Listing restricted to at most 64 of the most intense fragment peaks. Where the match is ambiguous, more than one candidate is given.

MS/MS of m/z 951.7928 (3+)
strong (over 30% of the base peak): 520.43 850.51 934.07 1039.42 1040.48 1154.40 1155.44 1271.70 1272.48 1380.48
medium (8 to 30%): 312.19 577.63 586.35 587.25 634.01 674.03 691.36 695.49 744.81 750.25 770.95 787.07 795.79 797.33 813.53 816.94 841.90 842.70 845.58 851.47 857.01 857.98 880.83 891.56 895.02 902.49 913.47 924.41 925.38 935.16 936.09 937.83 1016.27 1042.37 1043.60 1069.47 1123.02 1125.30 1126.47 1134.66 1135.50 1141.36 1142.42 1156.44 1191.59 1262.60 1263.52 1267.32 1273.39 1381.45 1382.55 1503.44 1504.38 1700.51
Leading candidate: VLVPGSESGESVSDENLDPDQILNDPK [fairly high]
Modifications: none | Theoretical neutral mass: 2852.3563 Da | Precursor mass error: +0.1 ppm | Bond coverage: 9 of 26 | Order not fixed by the main ion series: V1-V3, P4-S11, D14-E15, P19-I22, L23-K27
Peak labels: 586.35: y5, 1039.42: y9, 520.43: y9^2+, 1154.40: y10 +D, 577.63: y10^2+, 1267.32: y11 +L, 691.36: y12^2+ +N, 813.53: y14^2+ +DE, 857.01: y15^2+ +S, 1271.70: y24^2+, 312.19: b3 +VLV, 1042.37: b11, 1141.36: b12 +V, 850.51: b17^2+, 1134.66: b22^2+, 924.41: y8-18, 1262.60: y24-18^2+, 587.25: y5 13C, 925.38: y8-18 13C, 1040.48: y9 13C, 1142.42: b12 13C, 1155.44: y10 13C

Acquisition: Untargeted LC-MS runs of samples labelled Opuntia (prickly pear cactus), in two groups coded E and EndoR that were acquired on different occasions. The enzyme used for digestion was trypsin. The fragments were produced by CID. Low-resolution MS/MS; allow 0.5 m/z on fragment masses.